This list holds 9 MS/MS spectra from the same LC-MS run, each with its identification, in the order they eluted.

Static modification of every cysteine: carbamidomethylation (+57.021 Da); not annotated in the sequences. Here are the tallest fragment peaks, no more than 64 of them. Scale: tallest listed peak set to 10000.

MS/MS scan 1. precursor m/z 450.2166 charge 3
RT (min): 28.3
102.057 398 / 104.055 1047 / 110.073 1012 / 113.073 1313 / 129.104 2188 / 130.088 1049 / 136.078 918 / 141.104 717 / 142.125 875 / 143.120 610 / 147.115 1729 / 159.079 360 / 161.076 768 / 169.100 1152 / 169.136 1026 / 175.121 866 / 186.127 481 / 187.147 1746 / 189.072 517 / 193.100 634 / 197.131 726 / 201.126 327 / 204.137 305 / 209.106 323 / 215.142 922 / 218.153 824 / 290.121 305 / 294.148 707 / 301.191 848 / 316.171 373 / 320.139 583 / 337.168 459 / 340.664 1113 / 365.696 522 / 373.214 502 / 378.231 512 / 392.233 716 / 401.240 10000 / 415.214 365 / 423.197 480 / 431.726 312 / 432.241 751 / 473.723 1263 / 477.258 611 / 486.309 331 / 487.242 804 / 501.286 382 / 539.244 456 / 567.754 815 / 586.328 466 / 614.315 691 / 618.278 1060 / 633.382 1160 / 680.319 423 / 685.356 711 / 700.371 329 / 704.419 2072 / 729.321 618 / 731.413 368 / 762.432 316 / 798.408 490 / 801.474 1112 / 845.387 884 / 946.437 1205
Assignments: y1 = 147.115 | y2 = 218.153 | y4 = 477.258 | y5 = 614.315 | y6 = 685.356 | y7 = 845.387 | y7²⁺ = 423.197 | y8 = 946.437 | y8²⁺ = 473.723 | y9²⁺ = 539.244 | y10²⁺ = 567.754 | y11²⁺ = 618.278 | b2 = 215.142 | y1-H2O = 129.104 | y1-NH3 = 130.088 | y2-NH3 = 201.126 | b2-H2O = 197.131 | a2 = 187.147 | internal TGM = 290.121 | immonium M = 104.055 | immonium H = 110.073
Candidate sequences:
1. ITGMTCAHCVAK (0.99)
Chemical formula: C54H93N17O17S3
Bonds covered: 10 of 11

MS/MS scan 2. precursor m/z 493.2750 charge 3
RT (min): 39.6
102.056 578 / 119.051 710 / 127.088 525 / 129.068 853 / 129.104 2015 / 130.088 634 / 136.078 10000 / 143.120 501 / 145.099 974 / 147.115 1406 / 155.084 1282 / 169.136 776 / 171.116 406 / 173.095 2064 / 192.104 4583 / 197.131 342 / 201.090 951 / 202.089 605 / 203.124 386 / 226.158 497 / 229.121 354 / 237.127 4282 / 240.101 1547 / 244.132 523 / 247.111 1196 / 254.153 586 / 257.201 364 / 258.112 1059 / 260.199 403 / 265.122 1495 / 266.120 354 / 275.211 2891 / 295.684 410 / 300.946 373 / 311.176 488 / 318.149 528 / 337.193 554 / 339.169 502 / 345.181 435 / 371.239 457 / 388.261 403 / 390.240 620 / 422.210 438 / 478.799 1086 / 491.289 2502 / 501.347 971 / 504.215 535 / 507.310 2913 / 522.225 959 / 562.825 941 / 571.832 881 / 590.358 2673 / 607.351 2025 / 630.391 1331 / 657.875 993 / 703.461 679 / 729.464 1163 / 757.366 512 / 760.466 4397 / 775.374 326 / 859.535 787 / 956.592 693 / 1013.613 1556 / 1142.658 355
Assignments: y1 = 147.115 | y2 = 275.211 | y3 = 390.240 | y4 = 491.289 | y5 = 590.358 | y5²⁺ = 295.684 | y7 = 760.466 | y8 = 859.535 | y9 = 956.592 | y9²⁺ = 478.799 | y10 = 1013.613 | y10²⁺ = 507.310 | y11 = 1142.658 | y11²⁺ = 571.832 | y12²⁺ = 607.351 | y13²⁺ = 657.875 | b2 = 265.122 | b5 = 522.225 | b8 = 775.374 | y1-H2O = 129.104 | y1-NH3 = 130.088 | y2-H2O = 257.201 | y11-H2O²⁺ = 562.825 | b2-H2O = 247.111 | b3-H2O = 318.149 | b5-H2O = 504.215 | b8-H2O = 757.366 | a2 = 237.127 | internal GP-CO = 127.088 | internal GL-CO = 143.120 | internal TA-CO = 145.099 | internal GP = 155.084 | internal PV-CO = 169.136 | internal GL = 171.116 | internal TA = 173.095 | internal PV = 197.131 | internal AE = 201.090 | internal AEG-H2O = 240.101 | internal DK = 244.132 | internal GPV = 254.153 | internal AEG = 258.112 | internal GPVG = 311.176 | internal TDK = 345.181 | immonium E = 102.056 | immonium Y = 136.078
Candidate sequences:
1. YTAEGPVGLVTDKK (0.99)
Chemical formula: C66H108N16O22
Bonds covered: 13 of 13

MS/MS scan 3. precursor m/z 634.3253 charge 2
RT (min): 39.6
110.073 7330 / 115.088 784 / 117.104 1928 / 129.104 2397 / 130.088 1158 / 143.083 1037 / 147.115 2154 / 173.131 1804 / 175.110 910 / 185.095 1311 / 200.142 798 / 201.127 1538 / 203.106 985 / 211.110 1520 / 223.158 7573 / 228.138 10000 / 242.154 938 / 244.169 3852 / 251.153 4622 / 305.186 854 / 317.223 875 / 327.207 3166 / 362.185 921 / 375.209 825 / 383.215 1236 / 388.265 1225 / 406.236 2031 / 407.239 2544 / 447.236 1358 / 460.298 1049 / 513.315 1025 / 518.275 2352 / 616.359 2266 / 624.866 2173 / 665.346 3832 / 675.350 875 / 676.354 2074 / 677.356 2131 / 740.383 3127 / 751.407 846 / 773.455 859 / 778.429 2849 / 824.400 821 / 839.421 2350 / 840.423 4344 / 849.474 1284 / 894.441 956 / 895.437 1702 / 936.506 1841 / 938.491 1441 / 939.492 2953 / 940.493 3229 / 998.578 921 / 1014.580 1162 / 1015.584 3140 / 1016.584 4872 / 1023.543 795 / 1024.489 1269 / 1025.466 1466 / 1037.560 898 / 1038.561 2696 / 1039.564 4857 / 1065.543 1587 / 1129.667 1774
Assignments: y5 = 447.236 | y6 = 518.275 | y7 = 665.346 | y8 = 778.429 | y9 = 849.474 | y10 = 936.506 | y11 = 1065.543 | b2 = 203.106 | b2-H2O = 185.095 | a2 = 175.110
Candidate sequences:
1. TTESALFASGGAR (0.90)
Chemical formula: C53H86N16O20
Bonds covered: 7 of 12

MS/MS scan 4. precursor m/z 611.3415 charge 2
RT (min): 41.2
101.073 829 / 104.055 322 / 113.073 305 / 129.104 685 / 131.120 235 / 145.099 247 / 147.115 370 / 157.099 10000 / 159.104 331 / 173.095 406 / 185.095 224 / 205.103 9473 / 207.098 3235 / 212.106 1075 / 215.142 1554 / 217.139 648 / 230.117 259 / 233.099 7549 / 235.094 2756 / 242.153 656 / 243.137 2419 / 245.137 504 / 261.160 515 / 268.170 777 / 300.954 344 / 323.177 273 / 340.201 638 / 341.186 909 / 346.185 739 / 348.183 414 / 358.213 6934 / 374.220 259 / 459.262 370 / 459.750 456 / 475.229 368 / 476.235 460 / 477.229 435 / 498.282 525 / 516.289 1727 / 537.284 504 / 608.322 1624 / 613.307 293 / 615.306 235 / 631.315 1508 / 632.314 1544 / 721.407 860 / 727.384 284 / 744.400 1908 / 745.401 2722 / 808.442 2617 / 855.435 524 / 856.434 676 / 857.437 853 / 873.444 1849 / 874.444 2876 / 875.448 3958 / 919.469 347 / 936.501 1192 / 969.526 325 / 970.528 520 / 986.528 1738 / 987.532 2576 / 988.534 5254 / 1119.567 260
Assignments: y3 = 374.220 | y4 = 537.284 | y5 = 608.322 | y6 = 721.407 | y7 = 808.442 | y8 = 936.501 | b2 = 173.095 | y8-NH3 = 919.469 | y8-H2O²⁺ = 459.750 | y9-H2O²⁺ = 516.289 | b3-H2O = 268.170 | a2 = 145.099 | immonium Q = 101.073
Candidate sequences:
1. ATLQSIAYQAR (0.90)
Chemical formula: C53H88N16O17
Bonds covered: 7 of 10
Looks chimeric with: TMIELDGTPNK (2+), giving y1 = 147.115 | b2 = 233.099 | y2 = 261.160 | b3 = 346.185 | y3 = 358.213 | y4 = 459.262 | b4 = 475.229 | y6 = 631.315 | y7 = 744.400 | y8 = 873.444 | y9 = 986.528

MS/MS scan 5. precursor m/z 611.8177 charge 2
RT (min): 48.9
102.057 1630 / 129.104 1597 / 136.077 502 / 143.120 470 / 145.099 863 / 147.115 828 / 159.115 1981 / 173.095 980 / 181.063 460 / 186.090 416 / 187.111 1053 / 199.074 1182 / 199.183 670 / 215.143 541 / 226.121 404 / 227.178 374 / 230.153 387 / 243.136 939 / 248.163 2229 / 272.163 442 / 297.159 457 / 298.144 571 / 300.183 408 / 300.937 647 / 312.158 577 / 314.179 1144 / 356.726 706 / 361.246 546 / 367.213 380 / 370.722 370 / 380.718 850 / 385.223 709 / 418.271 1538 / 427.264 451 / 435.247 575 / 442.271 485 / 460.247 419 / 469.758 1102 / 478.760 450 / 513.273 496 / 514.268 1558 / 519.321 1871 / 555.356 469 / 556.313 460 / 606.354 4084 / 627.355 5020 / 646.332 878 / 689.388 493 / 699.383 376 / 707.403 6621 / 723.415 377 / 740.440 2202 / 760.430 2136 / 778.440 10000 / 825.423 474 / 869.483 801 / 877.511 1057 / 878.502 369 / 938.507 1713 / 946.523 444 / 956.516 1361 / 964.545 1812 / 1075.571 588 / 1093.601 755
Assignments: y1 = 147.115 | y5 = 646.332 | b2 = 173.095 | a2 = 145.099
Candidate sequences:
1. TASFGIPLCEK (0.90)
Chemical formula: C54H87N13O17S
Bonds covered: 3 of 10

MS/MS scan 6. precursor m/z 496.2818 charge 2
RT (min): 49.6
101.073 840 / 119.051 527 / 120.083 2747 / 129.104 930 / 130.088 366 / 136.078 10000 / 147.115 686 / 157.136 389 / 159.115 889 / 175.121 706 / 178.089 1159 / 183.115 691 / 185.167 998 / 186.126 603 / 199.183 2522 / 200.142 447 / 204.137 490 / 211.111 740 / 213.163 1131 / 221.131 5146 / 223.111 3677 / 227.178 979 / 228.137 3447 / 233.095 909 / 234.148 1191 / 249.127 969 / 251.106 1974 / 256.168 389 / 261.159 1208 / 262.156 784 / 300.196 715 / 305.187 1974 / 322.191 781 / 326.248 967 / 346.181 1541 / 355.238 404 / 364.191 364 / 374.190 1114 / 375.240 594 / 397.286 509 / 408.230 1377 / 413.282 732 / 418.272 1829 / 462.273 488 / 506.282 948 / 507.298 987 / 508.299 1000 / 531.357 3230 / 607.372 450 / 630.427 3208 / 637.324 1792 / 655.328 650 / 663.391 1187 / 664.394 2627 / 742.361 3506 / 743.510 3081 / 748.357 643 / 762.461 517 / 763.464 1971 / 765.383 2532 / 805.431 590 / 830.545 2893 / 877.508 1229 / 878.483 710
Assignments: y1 = 175.121 | y2 = 262.156 | y3 = 375.240 | y4 = 506.282 | y5 = 637.324 | y6 = 765.383 | b2 = 227.178 | b3 = 355.238 | y6-NH3 = 748.357 | y6-H2O²⁺ = 374.190 | a2 = 199.183 | immonium Q = 101.073
Candidate sequences:
1. LLQMMLSR (0.90)
Chemical formula: C42H78N12O11S2
Bonds covered: 6 of 7
Looks chimeric with: INVGVVFGGK (2+), giving y1 = 147.115 | y2 = 204.137 | b2 = 228.137 | y3 = 261.159 | y4 = 408.230 | y5 = 507.298 | y7 = 663.391 | y8 = 762.461

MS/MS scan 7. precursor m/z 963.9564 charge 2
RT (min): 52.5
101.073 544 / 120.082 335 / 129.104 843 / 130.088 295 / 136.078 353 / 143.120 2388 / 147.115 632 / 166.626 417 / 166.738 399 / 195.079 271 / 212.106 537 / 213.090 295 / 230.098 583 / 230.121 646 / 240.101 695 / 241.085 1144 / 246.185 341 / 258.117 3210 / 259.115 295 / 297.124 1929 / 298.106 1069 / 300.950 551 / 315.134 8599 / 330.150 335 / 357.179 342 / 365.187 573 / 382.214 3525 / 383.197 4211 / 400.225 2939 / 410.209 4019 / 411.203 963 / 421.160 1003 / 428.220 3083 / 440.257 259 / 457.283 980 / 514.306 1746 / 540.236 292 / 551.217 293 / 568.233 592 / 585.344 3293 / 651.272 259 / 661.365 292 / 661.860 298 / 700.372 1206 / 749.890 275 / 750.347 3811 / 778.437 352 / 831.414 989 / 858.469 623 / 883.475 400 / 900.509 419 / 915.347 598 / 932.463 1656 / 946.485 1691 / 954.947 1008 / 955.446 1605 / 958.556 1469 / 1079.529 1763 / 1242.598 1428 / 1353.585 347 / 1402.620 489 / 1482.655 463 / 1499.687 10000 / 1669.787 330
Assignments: y1 = 147.115 | y2 = 246.185 | y4 = 457.283 | y5 = 514.306 | y6 = 585.344 | y7 = 700.372 | y8 = 831.414 | y9 = 932.463 | y10 = 1079.529 | y11 = 1242.598 | y12 = 1402.620 | y13 = 1499.687 | y13²⁺ = 750.347 | y15 = 1669.787 | b3 = 315.134 | b4 = 428.220 | y1-H2O = 129.104 | y1-NH3 = 130.088 | y4-NH3 = 440.257 | y13-NH3 = 1482.655 | b2-H2O = 240.101 | b2-NH3 = 241.085 | b3-H2O = 297.124 | b3-NH3 = 298.106 | b4-H2O = 410.209 | a1 = 101.073 | a4 = 400.225 | precursor-H2O²⁺ = 954.947 | precursor-NH3²⁺ = 955.446 | internal PN = 212.106 | internal PCY = 421.160 | internal PCYF = 568.233 | immonium F = 120.082 | immonium Y = 136.078
Candidate sequences:
1. QEGIPCYFTMDAGPNVK (0.99)
Chemical formula: C84H127N21O27S2
Bonds covered: 14 of 16

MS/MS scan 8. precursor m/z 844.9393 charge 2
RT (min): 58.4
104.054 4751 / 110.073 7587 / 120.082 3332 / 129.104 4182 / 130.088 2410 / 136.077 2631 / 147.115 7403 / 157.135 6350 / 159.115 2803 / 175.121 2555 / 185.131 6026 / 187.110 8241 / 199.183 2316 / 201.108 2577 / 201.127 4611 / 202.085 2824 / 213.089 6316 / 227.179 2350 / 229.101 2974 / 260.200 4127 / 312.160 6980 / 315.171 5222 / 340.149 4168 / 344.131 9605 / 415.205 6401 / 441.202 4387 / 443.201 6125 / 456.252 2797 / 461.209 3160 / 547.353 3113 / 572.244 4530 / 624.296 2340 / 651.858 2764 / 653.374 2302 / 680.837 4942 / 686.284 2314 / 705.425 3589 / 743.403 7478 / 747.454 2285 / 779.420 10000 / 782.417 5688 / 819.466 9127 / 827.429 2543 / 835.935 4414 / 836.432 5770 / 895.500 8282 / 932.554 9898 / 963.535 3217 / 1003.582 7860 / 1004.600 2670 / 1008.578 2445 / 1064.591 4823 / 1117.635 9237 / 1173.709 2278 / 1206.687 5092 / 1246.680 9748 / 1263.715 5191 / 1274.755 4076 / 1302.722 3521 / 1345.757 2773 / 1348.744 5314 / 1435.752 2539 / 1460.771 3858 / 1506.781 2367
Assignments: y1 = 147.115 | y2 = 260.200 | y5 = 547.353 | y7 = 705.425 | y8 = 819.466 | y9 = 932.554 | y10 = 1003.582 | y11 = 1117.635 | y12 = 1246.680 | y13 = 1345.757 | y14 = 1460.771 | y15²⁺ = 779.420 | b2 = 229.101 | b3 = 344.131 | b4 = 443.201 | b5 = 572.244 | b6 = 686.284 | y1-H2O = 129.104 | y1-NH3 = 130.088 | a2 = 201.108 | a4 = 415.205 | precursor-H2O²⁺ = 835.935 | precursor-NH3²⁺ = 836.432 | internal AL-CO = 157.135 | internal AL = 185.131 | internal LI-CO = 199.183 | internal SL = 201.127 | internal NS = 202.085 | internal PD = 213.089 | internal LI = 227.179 | internal PDV = 312.160 | internal LNS = 315.171 | internal PDVE = 441.202 | immonium M = 104.054
Candidate sequences:
1. MPDVENALNSASSLIK (0.99)
Chemical formula: C71H121N19O26S
Bonds covered: 12 of 15

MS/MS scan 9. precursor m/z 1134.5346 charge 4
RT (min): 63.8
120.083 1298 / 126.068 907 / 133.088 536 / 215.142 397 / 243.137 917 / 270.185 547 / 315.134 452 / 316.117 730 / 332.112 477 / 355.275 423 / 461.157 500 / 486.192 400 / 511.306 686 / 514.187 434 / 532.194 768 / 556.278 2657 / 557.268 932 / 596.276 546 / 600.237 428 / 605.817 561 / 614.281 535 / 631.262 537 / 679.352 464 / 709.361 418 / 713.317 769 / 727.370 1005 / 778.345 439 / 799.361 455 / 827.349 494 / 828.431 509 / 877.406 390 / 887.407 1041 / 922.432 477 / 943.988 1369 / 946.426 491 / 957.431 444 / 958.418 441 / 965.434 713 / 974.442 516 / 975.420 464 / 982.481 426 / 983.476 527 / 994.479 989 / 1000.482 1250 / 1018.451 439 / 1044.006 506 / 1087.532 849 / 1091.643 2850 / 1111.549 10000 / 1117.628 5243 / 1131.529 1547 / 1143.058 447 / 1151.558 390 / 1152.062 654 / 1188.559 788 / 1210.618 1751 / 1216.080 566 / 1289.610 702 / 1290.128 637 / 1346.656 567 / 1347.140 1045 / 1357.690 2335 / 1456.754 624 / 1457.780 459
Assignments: y4 = 511.306 | y6 = 828.431 | y9 = 1111.549 | y9²⁺ = 556.278 | y10 = 1210.618 | y10²⁺ = 605.817 | y11 = 1357.690 | y11²⁺ = 679.352 | y12 = 1456.754 | y17²⁺ = 994.479 | y18²⁺ = 1044.006 | y19²⁺ = 1087.532 | y20²⁺ = 1151.558 | y21²⁺ = 1216.080 | y22²⁺ = 1289.610 | y23²⁺ = 1346.656 | b2 = 243.137 | b5 = 557.268 | b6 = 614.281 | b7 = 727.370 | b8 = 887.407 | b9 = 1000.482 | b10 = 1131.529 | b11 = 1188.559 | y20-NH3²⁺ = 1143.058 | b6-H2O = 596.276 | b7-H2O = 709.361 | b9-H2O = 982.481 | b9-NH3 = 983.476 | a2 = 215.142 | internal EGQ = 315.134 | internal EEG = 316.117 | internal SED = 332.112 | internal SEDE = 461.157 | immonium F = 120.083 | y20²⁺ isotope = 1152.062
Candidate sequences:
1. IEEGQGLCLMGPSEDNLNFEQSVSEDEAVFVPADMWHNIK (0.90)
Chemical formula: C196H296N50O68S3
Bonds covered: 21 of 39

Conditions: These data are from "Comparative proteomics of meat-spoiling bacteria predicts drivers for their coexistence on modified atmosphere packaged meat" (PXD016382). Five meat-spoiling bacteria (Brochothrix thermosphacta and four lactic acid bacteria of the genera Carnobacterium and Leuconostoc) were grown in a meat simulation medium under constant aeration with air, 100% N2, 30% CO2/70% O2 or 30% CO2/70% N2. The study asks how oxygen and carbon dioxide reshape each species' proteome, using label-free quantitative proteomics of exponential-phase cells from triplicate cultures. Proteins were proteolysed with trypsin. Acquisition details: instrument Q Exactive HF-X, fragmentation HCD.